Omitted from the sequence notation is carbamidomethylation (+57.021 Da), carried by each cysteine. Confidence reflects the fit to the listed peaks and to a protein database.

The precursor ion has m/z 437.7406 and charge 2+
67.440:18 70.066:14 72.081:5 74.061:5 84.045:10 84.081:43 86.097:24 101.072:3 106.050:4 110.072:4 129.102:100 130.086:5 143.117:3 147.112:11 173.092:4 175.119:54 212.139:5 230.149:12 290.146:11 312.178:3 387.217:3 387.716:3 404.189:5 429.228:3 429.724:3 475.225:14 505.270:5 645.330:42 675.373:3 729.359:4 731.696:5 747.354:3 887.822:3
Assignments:
74.061 → a1
84.081 → K-NH3 immonium
86.097 → L/I immonium
175.119 → y1
212.139 → b2-H2O
230.149 → b2
290.146 → y2
387.217 → y8++
404.189 → y4
429.228 → prec-NH3++
475.225 → y5
645.330 → y7
Rank 1: TKGLAGGDR (prob. 99%)
Modified residues: none; Calculated monoisotopic mass: 873.4668 Da; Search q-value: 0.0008; From protein: Microtubule-associated protein 1S (MAP1S, Q66K74); Position in protein: 886-894; Observed mass: 873.467 Da

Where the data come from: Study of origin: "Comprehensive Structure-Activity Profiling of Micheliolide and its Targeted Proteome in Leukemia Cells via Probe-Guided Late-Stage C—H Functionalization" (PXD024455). Source species: Homo sapiens. Experimental condition: strain: M9-ENL1; material: cell lysate; extract: neutravidin pull-down with biotinylated micheliolide probe. Enzyme used for proteolysis: trypsin. Instrument: Q Exactive Plus; fragmentation: HCD.